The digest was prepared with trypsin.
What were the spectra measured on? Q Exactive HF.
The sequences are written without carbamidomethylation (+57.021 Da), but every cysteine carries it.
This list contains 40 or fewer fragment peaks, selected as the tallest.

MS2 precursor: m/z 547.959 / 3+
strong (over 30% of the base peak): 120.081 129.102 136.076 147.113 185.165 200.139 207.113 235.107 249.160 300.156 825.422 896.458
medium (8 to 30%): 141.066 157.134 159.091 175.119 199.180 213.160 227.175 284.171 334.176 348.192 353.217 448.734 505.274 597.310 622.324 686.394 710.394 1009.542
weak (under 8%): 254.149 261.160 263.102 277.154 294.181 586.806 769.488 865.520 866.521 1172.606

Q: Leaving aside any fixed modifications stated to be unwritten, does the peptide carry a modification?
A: None.

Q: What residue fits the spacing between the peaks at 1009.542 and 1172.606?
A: The spacing comes out at 163.064. That corresponds to tyrosine (Y), residue mass 163.063.

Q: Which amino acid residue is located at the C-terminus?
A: K, that is, lysine.

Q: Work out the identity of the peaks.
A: 147.11 = y1 | 284.17 = y2 | 597.31 = y5 | 710.39 = y6 | 825.42 = y7 | 896.46 = y8 | 448.73 = y8^2+ | 1009.54 = y9 | 505.27 = y9^2+ | 1172.61 = y10 | 586.81 = y10^2+ | 622.32 = y11^2+ | 300.16 = b3 | 129.10 = y1-H2O | 334.18 = int VAY | 348.19 = int AYI | 136.08 = immonium Y

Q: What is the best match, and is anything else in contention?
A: ADLVAYIADLANQHK - confident, 99%